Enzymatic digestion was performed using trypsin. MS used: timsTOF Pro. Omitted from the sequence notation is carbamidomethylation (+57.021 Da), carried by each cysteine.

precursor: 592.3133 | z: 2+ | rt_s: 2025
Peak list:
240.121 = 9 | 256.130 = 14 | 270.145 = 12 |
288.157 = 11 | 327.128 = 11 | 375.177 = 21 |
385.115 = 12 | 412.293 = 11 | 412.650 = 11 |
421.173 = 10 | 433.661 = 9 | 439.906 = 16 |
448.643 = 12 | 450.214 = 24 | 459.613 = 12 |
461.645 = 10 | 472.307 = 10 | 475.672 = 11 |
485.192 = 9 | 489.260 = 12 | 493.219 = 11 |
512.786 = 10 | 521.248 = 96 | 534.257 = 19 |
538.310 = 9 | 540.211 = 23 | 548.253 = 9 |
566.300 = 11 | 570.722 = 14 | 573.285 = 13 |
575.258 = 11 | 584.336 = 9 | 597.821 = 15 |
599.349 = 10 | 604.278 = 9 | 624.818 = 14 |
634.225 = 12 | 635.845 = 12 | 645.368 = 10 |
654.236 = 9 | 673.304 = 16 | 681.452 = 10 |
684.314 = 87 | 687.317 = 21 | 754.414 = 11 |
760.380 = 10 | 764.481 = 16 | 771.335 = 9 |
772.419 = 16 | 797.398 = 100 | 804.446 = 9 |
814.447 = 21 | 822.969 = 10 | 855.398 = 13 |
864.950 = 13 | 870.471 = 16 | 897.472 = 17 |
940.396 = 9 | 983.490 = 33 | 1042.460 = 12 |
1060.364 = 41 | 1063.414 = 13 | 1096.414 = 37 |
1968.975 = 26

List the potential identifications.
1) LSSVLYASMGR: near certain, 99%

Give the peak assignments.
y7 797.398 | y5 521.248 | y6 684.314 | y9 983.490 | y4 450.214 | b3-18 270.145 | b3 288.157 | b6-18 645.368

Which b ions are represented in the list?
b3.

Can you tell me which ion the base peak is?
What appears at m/z 797.398 is y7, namely the last 7 residues (LYASMGR), charge 1+.

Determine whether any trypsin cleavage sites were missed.
Zero missed sites.

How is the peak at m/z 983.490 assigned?
The peak at m/z 983.490 belongs to y9, i.e. the last 9 residues (SVLYASMGR), charge 1+.